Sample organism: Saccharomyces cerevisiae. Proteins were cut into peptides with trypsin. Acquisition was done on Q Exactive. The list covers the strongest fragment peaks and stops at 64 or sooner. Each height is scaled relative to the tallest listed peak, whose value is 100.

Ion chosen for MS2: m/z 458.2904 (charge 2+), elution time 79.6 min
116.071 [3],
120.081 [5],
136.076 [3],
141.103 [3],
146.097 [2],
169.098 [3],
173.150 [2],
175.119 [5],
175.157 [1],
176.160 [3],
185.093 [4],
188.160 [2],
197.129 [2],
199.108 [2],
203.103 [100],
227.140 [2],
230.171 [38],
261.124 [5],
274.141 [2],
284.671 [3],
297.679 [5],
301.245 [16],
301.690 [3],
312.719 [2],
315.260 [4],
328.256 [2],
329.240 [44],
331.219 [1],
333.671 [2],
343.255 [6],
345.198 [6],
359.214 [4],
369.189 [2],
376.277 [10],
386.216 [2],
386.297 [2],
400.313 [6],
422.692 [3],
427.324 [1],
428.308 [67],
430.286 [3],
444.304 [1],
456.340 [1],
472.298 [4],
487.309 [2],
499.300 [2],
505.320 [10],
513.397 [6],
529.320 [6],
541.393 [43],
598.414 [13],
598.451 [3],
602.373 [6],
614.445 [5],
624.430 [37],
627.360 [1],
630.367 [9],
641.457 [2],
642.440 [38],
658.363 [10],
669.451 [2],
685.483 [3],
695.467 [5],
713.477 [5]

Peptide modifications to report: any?
Reportable modification: yes; a TMT 6/10/11-plex tag on the N-terminus.

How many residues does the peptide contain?
Residue count: 7.

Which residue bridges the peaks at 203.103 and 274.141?
The spacing comes out at 71.038. That corresponds to alanine (A), residue mass 71.037.

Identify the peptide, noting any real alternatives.
[TMT6plex]-VVITAPS 0.90

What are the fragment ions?
203.10 = y2, 274.14 = y3, 329.24 = b1, 428.31 = b2, 541.39 = b3, 642.44 = b4, 713.48 = b5, 185.09 = y2-H2O, 624.43 = b4-H2O, 695.47 = b5-H2O, 301.25 = a1, 400.31 = a2, 513.40 = a3, 614.45 = a4, 685.48 = a5, 141.10 = internal AP-CO, 169.10 = internal AP, 230.17 = tag ion

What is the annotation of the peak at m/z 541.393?
The ion observed at m/z 541.393 is b3. It represents the first 3 residues (VVI), charge 1+.

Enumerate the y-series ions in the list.
y2 and y3.

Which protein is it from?
Glyceraldehyde-3-phosphate dehydrogenase 1 (TDH1, P00360), residues 117 to 123; number of other genes with the same peptide: 2.